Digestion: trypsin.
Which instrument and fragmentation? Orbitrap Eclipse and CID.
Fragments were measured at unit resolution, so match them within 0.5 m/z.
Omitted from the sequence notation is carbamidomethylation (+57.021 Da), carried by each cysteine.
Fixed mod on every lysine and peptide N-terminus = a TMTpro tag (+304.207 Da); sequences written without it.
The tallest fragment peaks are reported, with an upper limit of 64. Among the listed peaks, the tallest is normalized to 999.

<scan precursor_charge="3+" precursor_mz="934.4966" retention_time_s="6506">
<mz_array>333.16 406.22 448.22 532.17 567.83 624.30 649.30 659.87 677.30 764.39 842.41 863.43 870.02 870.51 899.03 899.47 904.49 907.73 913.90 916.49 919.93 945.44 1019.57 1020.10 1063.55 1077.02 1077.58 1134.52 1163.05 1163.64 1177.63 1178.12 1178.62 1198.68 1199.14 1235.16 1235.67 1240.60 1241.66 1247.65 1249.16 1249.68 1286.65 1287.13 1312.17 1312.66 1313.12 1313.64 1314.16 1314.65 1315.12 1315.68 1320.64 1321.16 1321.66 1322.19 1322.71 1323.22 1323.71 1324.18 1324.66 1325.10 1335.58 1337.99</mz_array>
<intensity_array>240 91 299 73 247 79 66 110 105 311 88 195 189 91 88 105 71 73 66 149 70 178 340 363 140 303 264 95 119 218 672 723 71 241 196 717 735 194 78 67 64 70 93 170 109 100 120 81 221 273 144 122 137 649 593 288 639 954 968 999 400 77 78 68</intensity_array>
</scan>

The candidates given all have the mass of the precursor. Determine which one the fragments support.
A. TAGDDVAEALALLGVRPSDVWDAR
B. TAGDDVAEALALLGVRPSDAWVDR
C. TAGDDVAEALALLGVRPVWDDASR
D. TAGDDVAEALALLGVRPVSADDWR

Answer: C, TAGDDVAEALALLGVRPVWDDASR.

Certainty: 0.99
What each peak is: b20++ = 1178.12; b21++ = 1235.16; y19++ = 1019.57; b5 = 764.39; y20++ = 1077.02; y4 = 448.22; b23++ = 1314.65; y23++ = 1198.68; y3 = 333.16; b6 = 863.43; y11-NH3 = 1240.60; y16++ = 870.02; y8 = 945.44; b7-H2O = 916.49; b8 = 1063.55; y22++ = 1163.05; b9 or y21++ = 1134.52; b1 = 406.22; b10++ = 624.30; y11-NH3 13C = 1241.66; b16-H2O++ = 919.93; b10 = 1247.65; b4 = 649.30